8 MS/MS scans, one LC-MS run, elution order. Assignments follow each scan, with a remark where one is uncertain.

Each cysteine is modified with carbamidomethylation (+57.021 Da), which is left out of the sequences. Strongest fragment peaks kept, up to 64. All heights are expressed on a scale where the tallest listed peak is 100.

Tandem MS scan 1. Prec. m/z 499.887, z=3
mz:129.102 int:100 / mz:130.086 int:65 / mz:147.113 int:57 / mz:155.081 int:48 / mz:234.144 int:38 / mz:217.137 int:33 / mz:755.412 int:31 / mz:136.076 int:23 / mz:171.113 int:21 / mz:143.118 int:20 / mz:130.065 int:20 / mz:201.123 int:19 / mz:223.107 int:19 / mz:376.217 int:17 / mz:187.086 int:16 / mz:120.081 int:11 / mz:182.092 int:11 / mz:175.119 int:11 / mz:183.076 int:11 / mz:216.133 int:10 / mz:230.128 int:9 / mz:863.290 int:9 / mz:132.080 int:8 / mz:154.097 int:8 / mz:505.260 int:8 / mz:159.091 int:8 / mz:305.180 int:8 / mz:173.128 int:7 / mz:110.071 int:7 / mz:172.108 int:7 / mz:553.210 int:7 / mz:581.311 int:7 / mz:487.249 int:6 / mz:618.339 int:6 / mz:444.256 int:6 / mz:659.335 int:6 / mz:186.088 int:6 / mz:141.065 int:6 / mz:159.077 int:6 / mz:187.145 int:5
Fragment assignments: no assignments
Proposed sequence: no confident match

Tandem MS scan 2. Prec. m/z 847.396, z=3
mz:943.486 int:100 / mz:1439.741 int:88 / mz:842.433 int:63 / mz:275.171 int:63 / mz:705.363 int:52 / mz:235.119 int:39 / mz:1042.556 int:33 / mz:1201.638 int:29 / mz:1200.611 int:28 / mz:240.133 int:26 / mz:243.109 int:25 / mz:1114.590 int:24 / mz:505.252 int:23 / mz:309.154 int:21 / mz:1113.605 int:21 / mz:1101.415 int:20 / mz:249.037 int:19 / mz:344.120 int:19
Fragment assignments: no assignments
Proposed sequence: no confident match

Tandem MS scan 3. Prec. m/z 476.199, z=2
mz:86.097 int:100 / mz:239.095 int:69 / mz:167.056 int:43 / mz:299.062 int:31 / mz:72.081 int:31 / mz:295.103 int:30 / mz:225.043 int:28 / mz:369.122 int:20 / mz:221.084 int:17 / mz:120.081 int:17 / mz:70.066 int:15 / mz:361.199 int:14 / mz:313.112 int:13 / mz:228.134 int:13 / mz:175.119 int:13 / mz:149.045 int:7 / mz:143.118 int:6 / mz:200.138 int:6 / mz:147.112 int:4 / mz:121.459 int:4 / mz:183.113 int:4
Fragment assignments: no assignments
Proposed sequence: unidentified

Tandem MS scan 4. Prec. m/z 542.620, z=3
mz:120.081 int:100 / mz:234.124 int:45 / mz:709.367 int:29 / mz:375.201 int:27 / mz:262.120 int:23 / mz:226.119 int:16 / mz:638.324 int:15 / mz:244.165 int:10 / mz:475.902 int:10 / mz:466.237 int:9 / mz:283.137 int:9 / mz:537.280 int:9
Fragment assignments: no assignments
Proposed sequence: unassigned

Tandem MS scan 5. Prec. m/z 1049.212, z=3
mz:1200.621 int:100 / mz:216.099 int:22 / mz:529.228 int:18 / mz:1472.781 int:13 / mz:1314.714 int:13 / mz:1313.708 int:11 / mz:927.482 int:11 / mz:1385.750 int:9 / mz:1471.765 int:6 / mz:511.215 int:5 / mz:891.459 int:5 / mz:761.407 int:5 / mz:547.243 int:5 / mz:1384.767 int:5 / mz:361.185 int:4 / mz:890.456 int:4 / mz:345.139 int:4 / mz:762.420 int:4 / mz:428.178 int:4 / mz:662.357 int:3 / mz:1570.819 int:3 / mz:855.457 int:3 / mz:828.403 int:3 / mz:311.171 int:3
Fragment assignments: no assignments
Proposed sequence: no confident match

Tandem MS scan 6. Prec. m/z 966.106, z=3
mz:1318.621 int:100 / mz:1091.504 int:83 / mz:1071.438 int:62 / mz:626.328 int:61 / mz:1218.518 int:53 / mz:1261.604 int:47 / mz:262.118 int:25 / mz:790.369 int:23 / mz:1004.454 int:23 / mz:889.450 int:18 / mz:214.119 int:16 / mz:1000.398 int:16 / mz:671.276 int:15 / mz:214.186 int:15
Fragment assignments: no assignments
Proposed sequence: no confident match
A peptide near this m/z would explain some peaks: GDFDHVAEQAFFNVGGISDVEEQWAK/3 at m/z 965.78, with b6 671.276, y6 790.369, y9 1091.504, y11 1261.604, y12 1318.621

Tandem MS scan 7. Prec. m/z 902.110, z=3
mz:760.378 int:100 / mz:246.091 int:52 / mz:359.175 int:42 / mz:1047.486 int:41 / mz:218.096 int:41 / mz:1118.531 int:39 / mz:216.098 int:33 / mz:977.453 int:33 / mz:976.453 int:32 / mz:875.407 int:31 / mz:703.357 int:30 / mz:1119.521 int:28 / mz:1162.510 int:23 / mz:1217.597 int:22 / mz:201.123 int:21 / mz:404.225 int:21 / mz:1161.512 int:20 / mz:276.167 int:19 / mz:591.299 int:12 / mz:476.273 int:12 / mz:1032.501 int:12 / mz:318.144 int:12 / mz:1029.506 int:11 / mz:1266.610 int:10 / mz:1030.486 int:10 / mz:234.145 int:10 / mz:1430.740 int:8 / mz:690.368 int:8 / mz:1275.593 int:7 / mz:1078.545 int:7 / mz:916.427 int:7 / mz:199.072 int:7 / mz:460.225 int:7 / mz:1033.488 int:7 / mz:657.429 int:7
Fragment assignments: no assignments
Proposed sequence: no confident match
A peptide near this m/z would explain some peaks: NMITGAAQMDGAILVVAATDGPMAQTR/3 at m/z 901.78, with b2 246.091, y2 276.167, b3 359.175, y3 404.225, b4 460.225, y6 703.357, y7 760.378, y8 875.407, y9 976.453, y10 1047.486, y11 1118.531, y12 1217.597

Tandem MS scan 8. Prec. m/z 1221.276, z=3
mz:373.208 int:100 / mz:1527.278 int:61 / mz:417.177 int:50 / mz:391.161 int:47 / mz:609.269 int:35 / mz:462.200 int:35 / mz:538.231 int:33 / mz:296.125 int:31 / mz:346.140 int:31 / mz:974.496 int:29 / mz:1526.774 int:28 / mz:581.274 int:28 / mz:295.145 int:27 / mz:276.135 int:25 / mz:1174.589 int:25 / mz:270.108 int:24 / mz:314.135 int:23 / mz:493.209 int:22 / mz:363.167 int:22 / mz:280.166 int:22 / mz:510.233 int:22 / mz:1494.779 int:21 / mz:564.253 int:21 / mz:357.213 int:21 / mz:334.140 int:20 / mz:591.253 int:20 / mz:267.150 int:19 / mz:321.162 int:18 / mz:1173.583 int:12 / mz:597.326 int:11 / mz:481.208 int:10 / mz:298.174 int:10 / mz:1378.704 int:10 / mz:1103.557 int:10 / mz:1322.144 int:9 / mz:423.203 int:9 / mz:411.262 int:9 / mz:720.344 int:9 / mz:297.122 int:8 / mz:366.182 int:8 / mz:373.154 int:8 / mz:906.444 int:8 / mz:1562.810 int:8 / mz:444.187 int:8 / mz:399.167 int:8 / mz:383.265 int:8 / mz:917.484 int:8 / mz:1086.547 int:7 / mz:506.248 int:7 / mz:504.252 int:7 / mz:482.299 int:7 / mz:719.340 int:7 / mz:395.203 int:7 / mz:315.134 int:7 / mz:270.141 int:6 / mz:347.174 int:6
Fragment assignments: no assignments
Proposed sequence: no reliable match

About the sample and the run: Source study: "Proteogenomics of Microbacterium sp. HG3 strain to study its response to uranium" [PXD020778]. Derived from Microbacterium sp. The protease here was trypsin. Mass spectrometer: Q Exactive HF.